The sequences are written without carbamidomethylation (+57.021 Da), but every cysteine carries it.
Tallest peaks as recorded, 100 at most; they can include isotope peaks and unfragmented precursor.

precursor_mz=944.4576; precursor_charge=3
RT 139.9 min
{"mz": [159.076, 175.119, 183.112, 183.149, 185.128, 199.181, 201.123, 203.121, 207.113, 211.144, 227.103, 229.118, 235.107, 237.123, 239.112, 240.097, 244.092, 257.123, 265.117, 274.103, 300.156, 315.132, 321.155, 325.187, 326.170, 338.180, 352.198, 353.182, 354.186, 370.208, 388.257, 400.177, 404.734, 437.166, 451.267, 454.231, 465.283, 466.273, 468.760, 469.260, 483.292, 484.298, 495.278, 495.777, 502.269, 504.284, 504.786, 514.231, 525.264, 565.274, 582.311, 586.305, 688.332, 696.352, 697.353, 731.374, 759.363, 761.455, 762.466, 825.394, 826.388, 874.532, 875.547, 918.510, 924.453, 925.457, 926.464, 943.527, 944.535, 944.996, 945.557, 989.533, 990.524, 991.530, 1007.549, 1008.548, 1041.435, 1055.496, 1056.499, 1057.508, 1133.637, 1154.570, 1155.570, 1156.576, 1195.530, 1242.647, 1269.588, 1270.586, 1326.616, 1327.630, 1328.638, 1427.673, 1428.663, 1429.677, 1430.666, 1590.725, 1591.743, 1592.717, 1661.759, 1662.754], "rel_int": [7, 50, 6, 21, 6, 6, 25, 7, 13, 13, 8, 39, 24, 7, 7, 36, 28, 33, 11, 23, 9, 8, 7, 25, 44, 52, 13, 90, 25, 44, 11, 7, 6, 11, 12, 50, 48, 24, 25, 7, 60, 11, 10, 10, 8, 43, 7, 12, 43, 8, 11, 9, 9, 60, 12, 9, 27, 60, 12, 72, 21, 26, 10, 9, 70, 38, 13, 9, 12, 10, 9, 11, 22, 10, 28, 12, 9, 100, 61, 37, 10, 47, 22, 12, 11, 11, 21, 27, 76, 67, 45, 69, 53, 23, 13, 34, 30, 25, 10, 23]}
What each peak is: 175.119 y1 +R | 338.180 y2 +Y | 451.267 y3 +L | 582.311 y4 +M | 696.352 y5 +N | 825.394 y6 +E | 924.453 y7 +V | 1055.496 y8 +M | 1154.570 y9 +V | 1269.588 y10 +D | 1326.616 y11 +G | 1427.673 y12 +T | 1590.725 y13 +Y | 1661.759 y14 +A | 257.123 b2 +QQ | 370.208 b3 +L | 483.292 b4 +L | 1007.549 b9 | 321.155 y2-NH3 | 565.274 y4-NH3 | 239.112 b2-H2O | 240.097 b2-NH3 | 352.198 b3-H2O | 353.182 b3-NH3 | 465.283 b4-H2O | 466.273 b4-NH3 | 918.510 b8-H2O | 989.533 b9-H2O | 990.524 b9-NH3 | 159.076 TG internal | 183.149 LP-CO internal | 201.123 LD-CO internal | 207.113 AY-CO internal | 211.144 LP internal | 229.118 LD internal | 235.107 AY internal | 237.123 YT-CO internal | 244.092 DQ internal | 265.117 YT internal | 274.103 TGD internal | 315.132 DQA internal | 326.170 PLD internal | 437.166 YTGD internal | 454.231 PLDQ internal | 525.264 PLDQA internal | 688.332 PLDQAY internal | 354.186 b3-NH3 M+1 | 484.298 b4 M+1 | 697.353 y5 M+1 | 925.457 y7 M+1 | 926.464 y7 M+2 | 991.530 b9-NH3 M+1 | 1008.548 b9 M+1 | 1056.499 y8 M+1 | 1057.508 y8 M+2 | 1155.570 y9 M+1 | 1156.576 y9 M+2 | 1270.586 y10 M+1 | 1327.630 y11 M+1 | 1328.638 y11 M+2
Top candidate: QQLLPLDQAYAYTGDVMVENMLYR
ID confidence: 99%
Mods: none | Formula: C126H195N31O39S2 | Error: -5.7 ppm | Share of listed intensity explained: 75% | From protein: Enoyl-CoA hydratase domain-containing protein 3, mitochondrial (SPO1687, Q5LSS9) | Protein's organism: Ruegeria pomeroyi

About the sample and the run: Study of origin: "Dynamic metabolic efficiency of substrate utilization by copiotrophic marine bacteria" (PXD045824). The study's record names Alteromonas macleodii and Ruegeria pomeroyi DSS-3. Conditions of this sample: strain: DSS-3; material: cells; medium: acetate. The enzyme used for digestion was trypsin. The instrument in this experiment was Orbitrap Fusion.